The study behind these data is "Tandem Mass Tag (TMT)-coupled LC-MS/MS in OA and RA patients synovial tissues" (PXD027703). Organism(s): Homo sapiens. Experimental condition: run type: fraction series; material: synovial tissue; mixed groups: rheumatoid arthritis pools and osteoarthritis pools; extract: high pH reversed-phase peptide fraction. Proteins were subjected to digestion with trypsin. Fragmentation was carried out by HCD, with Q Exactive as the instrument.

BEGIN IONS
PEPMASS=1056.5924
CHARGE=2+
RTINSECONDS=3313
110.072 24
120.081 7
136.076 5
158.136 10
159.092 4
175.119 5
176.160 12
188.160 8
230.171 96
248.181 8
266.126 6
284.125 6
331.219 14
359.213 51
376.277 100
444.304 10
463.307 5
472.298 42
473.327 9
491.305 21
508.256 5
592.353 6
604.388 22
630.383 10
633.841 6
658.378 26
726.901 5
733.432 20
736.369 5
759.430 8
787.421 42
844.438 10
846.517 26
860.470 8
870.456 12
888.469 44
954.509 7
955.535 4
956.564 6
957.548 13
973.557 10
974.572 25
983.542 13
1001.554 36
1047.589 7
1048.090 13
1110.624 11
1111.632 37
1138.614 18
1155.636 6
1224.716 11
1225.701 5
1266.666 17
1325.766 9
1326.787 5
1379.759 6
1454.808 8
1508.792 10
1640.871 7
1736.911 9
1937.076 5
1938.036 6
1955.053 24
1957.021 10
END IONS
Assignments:
ion	m/z
y1 +K[TMT6plex]	376.277
y2 +D	491.305
y3 +I	604.388
y4 +E	733.432
y5 +L	846.517
y6 +Q	974.572
y7 +H	1111.632
y8 +L	1224.716
y9 +T	1325.766
y10 +E	1454.808
b1 +[TMT6plex]-E	359.213
b2 +L	472.298
b3 +W	658.378
b4 +E	787.421
b5 +T	888.469
b6 +L	1001.554
b7 +H	1138.614
b8 +Q	1266.666
b8++	633.841
b9 +L	1379.759
b10 +E	1508.792
b12 +ID	1736.911
y6-H2O	956.564
y6-NH3	957.548
b5-H2O	870.456
b6-H2O	983.542
a1	331.219
a2	444.304
a3	630.383
a4	759.430
a5	860.470
a6	973.557
a7	1110.624
prec-H2O++	1047.589
prec-NH3++	1048.090
int(HQ)	266.126
int(HQLE)	508.256
imm(H)	110.072
imm(W)	159.092
cleaved tag	230.171
Putative IDs:
* [TMT6plex]-ELWETLHQLEIDK[TMT6plex], 99%
Chemical formula: C91[13C]8H156N20[15N]2O28; Calculated mass: 2111.1669 Da; Share of listed intensity explained: 83%; Backbone bonds with an ion: 12 of 12; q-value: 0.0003; Source protein: Troponin T, fast skeletal muscle (TNNT3, P45378); Protein's organism: Homo sapiens; Precursor neutral mass: 2111.170 Da; Stretches of unproven order: none